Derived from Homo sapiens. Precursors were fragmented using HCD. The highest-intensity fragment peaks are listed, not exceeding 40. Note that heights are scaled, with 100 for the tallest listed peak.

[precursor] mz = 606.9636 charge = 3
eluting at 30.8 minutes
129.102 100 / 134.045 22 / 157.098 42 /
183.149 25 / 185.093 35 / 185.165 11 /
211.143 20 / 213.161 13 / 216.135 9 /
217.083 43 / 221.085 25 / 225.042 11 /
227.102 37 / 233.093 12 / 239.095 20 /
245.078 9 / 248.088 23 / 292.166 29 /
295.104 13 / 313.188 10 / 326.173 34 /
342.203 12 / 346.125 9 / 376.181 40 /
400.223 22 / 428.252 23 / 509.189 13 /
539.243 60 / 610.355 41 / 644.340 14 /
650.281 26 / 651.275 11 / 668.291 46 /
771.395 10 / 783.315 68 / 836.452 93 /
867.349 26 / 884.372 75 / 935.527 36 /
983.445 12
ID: SPSKPLPEVTDEYKND
Reliability: confident
Theoretical neutral mass: 1817.8683 Da
Backbone bonds with an ion: 11 of 15
Protein match: Lupus La protein (SSB, P05455)
Position in protein: 92-107
Species: Homo sapiens
Observed mass: 1817.869 Da
Order not fixed by the main ion series: S1-P2, S3-K4, P5-L6, P7-E8
Annotation: [(134.05, "y1"), (157.10, "a2"), (183.15, "internal-PL-CO"), (185.09, "b2"), (211.14, "internal-PL"), (216.14, "internal-SK"), (217.08, "internal-TD"), (227.10, "internal-PE"), (245.08, "internal-DE"), (248.09, "y2"), (292.17, "internal-YK"), (313.19, "internal-PSK"), (326.17, "internal-PEV"), (346.13, "internal-TDE"), (376.18, "y3"), (400.22, "b4"), (509.19, "internal-TDEY"), (539.24, "y4"), (610.36, "b6"), (650.28, "y5-H2O"), (651.28, "y5-NH3"), (668.29, "y5"), (783.32, "y6"), (836.45, "b8"), (867.35, "y7-NH3"), (884.37, "y7"), (935.53, "b9"), (983.45, "y8")]